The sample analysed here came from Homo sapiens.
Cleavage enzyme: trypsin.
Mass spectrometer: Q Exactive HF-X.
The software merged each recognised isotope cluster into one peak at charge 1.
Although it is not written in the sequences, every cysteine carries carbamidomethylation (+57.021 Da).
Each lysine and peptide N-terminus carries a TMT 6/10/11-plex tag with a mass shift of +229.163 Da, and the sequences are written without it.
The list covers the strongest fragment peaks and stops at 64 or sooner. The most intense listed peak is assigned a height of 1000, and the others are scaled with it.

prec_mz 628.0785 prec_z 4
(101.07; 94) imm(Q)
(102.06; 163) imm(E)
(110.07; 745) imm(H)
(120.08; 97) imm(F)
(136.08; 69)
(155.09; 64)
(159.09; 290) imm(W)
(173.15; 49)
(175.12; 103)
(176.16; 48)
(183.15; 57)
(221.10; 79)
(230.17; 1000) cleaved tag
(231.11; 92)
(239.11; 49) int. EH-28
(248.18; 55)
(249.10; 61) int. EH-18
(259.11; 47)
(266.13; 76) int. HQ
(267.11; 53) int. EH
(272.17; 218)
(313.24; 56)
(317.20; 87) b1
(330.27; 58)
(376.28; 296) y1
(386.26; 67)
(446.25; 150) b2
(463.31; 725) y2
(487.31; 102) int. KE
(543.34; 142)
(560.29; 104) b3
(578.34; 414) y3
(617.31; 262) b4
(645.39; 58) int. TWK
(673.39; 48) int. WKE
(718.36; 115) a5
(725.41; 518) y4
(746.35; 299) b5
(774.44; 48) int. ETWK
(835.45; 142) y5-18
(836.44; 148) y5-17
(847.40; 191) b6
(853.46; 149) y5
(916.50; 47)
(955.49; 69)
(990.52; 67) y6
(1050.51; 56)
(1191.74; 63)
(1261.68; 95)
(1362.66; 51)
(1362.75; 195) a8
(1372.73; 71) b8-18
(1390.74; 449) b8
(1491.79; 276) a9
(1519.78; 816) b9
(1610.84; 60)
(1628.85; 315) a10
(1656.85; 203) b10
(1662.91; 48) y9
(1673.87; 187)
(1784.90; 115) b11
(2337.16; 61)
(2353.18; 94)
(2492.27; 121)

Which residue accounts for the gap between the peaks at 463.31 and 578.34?
Here the gap is 115.03, a match for aspartate (D) with its residue mass of 115.03.

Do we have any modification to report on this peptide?
No, none to report.

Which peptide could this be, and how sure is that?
{"SENGETWKEHQFDSK": "secure"}

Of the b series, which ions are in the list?
b1, b2, b3, b4, b5, b6, b8, b9, b10 and b11.

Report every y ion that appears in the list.
y1, y2, y3, y4, y5, y6 and y9.

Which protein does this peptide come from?
Ankyrin-3 (ANK3, Q12955), residues 1082 to 1096.